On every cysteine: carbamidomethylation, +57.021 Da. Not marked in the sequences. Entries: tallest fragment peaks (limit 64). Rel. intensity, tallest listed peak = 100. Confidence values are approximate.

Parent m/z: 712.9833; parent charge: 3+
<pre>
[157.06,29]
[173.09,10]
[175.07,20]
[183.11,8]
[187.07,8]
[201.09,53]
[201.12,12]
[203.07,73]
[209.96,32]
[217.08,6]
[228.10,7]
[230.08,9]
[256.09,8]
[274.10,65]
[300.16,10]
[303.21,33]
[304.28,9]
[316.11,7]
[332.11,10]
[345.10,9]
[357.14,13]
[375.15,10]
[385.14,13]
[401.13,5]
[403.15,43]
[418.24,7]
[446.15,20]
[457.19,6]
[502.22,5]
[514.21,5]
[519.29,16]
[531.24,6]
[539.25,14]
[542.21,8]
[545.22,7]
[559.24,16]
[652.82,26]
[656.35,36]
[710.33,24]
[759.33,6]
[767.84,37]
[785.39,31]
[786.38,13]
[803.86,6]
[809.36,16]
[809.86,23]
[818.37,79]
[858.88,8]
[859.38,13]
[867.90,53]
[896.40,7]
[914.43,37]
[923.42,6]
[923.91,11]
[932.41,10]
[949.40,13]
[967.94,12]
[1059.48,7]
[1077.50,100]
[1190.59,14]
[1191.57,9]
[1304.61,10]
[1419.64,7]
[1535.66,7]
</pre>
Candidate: SDAEVTDDNIYEEHTDRK, probability 99%
PTMs: none
Elemental formula: C87H133N25O38
Calculated mass: 2135.9243 Da
Share of listed intensity explained: 83%
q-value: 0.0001
Taxon: Toxoplasma gondii
Precursor neutral mass: 2135.928 Da
Assignments:
<pre>
[157.06,29] <?>
[173.09,10] <internal-AE-CO>
[175.07,20] <a2>
[183.11,8] <internal-VT-H2O>
[187.07,8] <internal-DA>
[201.09,53] <internal-AE>
[201.12,12] <internal-VT>
[203.07,73] <b2>
[209.96,32] <?>
[217.08,6] <internal-TD>
[228.10,7] <?>
[230.08,9] <internal-DN>
[256.09,8] <b3-H2O>
[274.10,65] <b3>
[300.16,10] <internal-AEV>
[303.21,33] <y2>
[304.28,9] <?>
[316.11,7] <internal-DAE>
[332.11,10] <internal-TDD>
[345.10,9] <internal-DDN>
[357.14,13] <?>
[375.15,10] <a4>
[385.14,13] <b4-H2O>
[401.13,5] <?>
[403.15,43] <b4>
[418.24,7] <y3>
[446.15,20] <internal-TDDN>
[457.19,6] <?>
[502.22,5] <b5>
[514.21,5] <?>
[519.29,16] <y4>
[531.24,6] <?>
[539.25,14] <y8 2+>
[542.21,8] <?>
[545.22,7] <?>
[559.24,16] <?>
[652.82,26] <y10 2+>
[656.35,36] <y5>
[710.33,24] <y11 2+>
[759.33,6] <y12-NH3 2+>
[767.84,37] <y12 2+>
[785.39,31] <y6>
[786.38,13] <?>
[803.86,6] <?>
[809.36,16] <y13-H2O 2+>
[809.86,23] <y13-H2O 2+ M+1>
[818.37,79] <y13 2+>
[858.88,8] <?>
[859.38,13] <y14-NH3 2+>
[867.90,53] <y14 2+>
[896.40,7] <?>
[914.43,37] <y7>
[923.42,6] <y15-H2O 2+>
[923.91,11] <y15-NH3 2+>
[932.41,10] <y15 2+>
[949.40,13] <?>
[967.94,12] <y16 2+>
[1059.48,7] <y8-H2O>
[1077.50,100] <y8>
[1190.59,14] <y9>
[1191.57,9] <?>
[1304.61,10] <?>
[1419.64,7] <y11>
[1535.66,7] <?>
</pre>

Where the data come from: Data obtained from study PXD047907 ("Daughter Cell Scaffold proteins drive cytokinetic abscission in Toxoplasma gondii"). Source species: Toxoplasma gondii GT1. Sample conditions: material: tachyzoites. The digesting enzyme was trypsin. The spectra were recorded on Q Exactive.